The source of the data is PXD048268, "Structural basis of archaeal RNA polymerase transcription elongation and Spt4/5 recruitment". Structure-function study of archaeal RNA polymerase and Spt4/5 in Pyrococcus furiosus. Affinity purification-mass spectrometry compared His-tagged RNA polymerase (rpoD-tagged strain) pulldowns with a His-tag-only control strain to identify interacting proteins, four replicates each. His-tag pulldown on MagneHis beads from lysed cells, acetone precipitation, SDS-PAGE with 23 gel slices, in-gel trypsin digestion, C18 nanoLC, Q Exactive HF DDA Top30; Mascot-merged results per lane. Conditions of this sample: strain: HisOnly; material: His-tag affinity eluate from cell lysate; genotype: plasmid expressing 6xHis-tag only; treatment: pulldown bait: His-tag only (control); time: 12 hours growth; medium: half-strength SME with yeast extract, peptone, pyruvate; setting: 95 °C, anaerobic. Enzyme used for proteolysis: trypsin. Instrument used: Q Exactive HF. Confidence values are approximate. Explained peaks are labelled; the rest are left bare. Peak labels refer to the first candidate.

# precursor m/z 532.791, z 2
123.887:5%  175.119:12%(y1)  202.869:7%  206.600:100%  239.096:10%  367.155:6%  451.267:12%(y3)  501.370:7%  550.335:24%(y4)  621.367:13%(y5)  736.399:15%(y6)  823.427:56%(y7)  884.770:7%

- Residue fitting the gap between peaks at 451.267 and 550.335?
  Observed 99.068, residue mass 99.068, matched to valine (V).

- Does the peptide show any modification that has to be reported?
  No modifications to list.

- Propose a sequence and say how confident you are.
  AGLSDAVLYR, probability 99%